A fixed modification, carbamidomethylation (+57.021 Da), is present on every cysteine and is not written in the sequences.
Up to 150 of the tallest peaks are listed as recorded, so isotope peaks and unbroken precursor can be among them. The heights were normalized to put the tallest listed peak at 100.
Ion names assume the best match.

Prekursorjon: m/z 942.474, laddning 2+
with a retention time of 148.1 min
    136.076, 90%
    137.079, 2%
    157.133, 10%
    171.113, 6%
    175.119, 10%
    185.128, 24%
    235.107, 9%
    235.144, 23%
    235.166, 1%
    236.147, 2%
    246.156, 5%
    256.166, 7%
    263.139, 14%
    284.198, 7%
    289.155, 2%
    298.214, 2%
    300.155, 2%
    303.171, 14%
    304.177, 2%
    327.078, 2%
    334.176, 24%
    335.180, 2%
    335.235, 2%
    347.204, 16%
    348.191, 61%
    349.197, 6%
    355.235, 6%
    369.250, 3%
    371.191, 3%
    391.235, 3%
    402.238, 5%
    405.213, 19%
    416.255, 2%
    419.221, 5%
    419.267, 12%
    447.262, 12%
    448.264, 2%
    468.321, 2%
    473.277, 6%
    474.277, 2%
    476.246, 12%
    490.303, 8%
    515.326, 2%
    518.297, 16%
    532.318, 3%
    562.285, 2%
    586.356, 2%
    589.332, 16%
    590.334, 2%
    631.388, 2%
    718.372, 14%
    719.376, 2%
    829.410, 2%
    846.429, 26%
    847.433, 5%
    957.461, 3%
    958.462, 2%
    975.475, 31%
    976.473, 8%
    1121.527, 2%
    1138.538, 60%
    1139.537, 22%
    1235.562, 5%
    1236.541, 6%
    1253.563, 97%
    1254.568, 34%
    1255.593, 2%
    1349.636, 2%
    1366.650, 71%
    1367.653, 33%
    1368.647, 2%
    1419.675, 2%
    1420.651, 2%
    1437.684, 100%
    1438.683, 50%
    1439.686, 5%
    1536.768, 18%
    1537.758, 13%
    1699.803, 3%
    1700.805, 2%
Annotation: none made
Peptide: no confident match

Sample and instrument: Protein cleavage by trypsin. MS used: Q Exactive.